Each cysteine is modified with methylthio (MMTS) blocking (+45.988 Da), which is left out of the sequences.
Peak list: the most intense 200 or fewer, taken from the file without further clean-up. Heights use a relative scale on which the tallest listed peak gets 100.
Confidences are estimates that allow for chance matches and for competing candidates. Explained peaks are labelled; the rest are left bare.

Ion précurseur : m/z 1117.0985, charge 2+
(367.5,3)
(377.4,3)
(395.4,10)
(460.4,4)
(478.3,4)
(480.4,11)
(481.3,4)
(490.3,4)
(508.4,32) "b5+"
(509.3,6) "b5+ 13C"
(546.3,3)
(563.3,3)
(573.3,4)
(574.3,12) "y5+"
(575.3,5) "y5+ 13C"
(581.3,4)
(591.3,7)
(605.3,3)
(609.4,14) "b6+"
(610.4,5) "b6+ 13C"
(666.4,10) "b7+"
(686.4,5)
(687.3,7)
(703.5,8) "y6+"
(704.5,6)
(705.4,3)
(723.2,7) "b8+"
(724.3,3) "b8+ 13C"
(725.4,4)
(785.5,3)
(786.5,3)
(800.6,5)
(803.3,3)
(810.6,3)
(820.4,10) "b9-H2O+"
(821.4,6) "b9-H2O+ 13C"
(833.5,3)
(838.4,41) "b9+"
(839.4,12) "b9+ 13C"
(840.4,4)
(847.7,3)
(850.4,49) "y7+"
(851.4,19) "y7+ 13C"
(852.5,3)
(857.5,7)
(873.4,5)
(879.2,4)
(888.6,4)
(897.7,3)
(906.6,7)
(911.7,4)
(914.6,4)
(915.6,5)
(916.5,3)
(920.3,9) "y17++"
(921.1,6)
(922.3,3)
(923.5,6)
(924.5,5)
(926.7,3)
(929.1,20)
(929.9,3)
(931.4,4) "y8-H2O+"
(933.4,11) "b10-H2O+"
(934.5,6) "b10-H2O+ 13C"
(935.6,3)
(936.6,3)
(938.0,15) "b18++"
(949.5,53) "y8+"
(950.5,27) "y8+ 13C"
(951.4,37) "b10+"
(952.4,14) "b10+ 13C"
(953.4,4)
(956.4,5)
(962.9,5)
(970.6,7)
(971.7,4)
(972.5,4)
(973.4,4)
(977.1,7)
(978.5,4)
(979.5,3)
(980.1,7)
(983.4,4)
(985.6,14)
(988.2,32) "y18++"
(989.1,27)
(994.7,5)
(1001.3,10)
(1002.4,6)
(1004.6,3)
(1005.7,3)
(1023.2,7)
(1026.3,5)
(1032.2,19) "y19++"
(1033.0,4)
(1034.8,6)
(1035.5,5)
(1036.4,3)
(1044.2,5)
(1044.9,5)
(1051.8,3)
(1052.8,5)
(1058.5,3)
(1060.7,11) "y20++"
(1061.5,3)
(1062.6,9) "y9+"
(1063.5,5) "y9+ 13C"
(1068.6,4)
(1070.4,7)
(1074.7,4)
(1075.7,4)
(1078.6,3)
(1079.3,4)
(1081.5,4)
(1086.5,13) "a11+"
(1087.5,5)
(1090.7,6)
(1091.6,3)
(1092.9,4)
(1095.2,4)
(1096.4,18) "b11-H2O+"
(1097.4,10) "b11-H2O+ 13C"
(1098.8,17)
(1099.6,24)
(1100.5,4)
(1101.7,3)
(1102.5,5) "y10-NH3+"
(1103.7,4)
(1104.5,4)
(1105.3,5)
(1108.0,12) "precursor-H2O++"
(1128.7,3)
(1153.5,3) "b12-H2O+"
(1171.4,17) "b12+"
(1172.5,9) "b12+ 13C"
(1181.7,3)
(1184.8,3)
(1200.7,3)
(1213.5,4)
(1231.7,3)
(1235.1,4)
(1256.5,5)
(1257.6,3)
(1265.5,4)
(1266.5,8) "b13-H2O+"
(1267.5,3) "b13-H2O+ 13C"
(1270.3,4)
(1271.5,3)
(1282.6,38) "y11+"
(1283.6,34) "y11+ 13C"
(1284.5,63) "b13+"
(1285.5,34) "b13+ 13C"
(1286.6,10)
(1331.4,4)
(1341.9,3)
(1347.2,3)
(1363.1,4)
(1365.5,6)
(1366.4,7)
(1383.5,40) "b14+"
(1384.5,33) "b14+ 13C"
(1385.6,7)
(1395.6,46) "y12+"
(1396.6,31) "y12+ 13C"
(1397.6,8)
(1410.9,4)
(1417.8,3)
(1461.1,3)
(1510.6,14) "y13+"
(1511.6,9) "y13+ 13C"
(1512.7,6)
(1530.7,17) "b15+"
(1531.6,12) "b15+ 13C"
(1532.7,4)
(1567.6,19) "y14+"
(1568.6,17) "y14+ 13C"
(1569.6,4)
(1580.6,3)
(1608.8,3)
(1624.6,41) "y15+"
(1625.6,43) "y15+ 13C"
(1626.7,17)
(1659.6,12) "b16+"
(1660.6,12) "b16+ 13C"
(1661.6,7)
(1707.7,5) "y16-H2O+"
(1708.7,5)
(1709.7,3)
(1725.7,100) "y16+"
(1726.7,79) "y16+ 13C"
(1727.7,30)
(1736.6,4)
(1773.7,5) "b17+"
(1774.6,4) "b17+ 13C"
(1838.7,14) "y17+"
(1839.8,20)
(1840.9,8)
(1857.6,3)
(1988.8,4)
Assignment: IGSHITGGDLYGIVFENTLVK
How sure: confident
Could also be: none
Mods: none; Chemical formula: C102H161N25O31; Theoretical neutral mass: 2232.1790 Da; Explained intensity: 64%; Source protein: H(+)-transporting two-sector ATPase (BEMITA_LOCUS5274, A0A7S5HGG1); Location: 140-160; Protein's organism: Bemisia tabaci; Order taken from the database: Y11-G12, L19-K21

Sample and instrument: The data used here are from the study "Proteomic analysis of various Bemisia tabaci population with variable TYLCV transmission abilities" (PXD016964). The analysed material came from Bemisia tabaci. Experimental condition: material: whole adult insects; medium: cotton seedlings. Digestion enzyme: trypsin. MS used: LTQ Orbitrap Velos. Fragment masses are of low resolution, good to about 0.5 m/z.